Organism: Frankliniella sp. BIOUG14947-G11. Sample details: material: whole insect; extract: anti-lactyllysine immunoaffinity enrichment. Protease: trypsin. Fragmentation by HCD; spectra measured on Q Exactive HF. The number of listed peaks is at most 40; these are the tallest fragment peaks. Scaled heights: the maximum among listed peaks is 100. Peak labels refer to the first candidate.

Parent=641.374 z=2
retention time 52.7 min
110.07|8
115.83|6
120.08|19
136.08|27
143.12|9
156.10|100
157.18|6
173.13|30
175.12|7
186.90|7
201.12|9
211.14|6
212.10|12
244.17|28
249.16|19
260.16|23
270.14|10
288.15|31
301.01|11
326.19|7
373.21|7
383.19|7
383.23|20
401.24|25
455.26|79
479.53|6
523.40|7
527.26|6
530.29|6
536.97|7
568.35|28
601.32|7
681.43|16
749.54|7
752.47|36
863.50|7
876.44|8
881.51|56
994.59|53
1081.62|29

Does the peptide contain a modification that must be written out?
Yes. What should be reported: lactylation on K1.

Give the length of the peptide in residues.
Residue count: 11.

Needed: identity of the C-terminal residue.
Lysine, K.

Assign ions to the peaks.
244.17 is y2 | 455.26 is y4 | 568.35 is y5 | 681.43 is y6 | 752.47 is y7 | 881.51 is y8 | 994.59 is y9 | 1081.62 is y10 | 288.15 is b2 | 401.24 is b3 | 530.29 is b4 | 601.32 is b5 | 863.50 is y8-H2O | 270.14 is b2-H2O | 383.23 is b3-H2O | 173.13 is a1 | 260.16 is a2 | 201.12 is internal SL | 211.14 is internal LP | 212.10 is internal PN

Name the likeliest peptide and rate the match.
K[Lactyl]SLEALLPNPK 0.90

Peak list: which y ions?
y2, y4, y5, y6, y7, y8, y9 and y10.

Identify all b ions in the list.
b2, b3, b4 and b5.